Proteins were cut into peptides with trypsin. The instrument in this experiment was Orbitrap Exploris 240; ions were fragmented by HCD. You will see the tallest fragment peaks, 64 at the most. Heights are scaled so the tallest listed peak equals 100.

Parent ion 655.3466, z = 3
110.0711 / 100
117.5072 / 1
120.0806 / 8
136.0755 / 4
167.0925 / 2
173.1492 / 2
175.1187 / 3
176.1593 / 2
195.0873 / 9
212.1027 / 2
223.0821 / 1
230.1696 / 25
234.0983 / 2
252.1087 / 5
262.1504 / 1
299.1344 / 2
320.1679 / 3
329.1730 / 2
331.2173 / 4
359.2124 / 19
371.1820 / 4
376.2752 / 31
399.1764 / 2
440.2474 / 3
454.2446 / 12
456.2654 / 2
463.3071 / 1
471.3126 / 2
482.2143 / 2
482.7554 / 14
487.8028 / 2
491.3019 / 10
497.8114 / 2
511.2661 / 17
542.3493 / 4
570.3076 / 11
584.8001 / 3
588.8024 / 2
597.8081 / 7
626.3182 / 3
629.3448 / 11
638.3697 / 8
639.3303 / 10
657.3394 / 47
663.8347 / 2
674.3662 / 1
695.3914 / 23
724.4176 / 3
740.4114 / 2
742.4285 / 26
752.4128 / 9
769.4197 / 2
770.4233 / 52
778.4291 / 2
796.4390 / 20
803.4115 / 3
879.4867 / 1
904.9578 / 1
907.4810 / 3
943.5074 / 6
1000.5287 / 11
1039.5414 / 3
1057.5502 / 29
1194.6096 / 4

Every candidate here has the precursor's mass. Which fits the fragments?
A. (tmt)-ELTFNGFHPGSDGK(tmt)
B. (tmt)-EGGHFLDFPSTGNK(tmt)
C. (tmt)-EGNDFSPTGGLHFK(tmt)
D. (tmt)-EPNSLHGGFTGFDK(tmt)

Candidate D: (tmt)-EPNSLHGGFTGFDK(tmt). Match counts for b and y ions: 3 for A, 3 for B, 3 for C and 22 for D.

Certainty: 0.99
Ion assignments: imm H (110.0711), b5 (770.4233), b4 (657.3394), y1 (376.2752), y8 (1057.5502), a5 (742.4285), cleaved tag (230.1696), y4 (695.3914), y5 (796.4390), b1 (359.2124), b8(2+) (511.2661), b7(2+) (482.7554), b6(2+) (454.2446), y7 (1000.5287), b3 (570.3076), a4 (629.3448), y2 (491.3019), b4-18 (639.3303), b5-18 (752.4128), HG internal (195.0873), imm F (120.0806), y3 (638.3697), y9(2+) (597.8081), y6 (943.5074), HGG internal (252.1087), a1 (331.2173), y9 (1194.6096), b6 (907.4810), b9(2+) (584.8001), b10-18(2+) (626.3182), y8-18 (1039.5414), y13(2+) (803.4115), PNS internal (299.1344), y5-18 (778.4291), PN internal (212.1027), HG-28 internal (167.0925), b11(2+) (663.8347), y9-18(2+) (588.8024), HGGF internal (399.1764), b2 (456.2654), a6 (879.4867)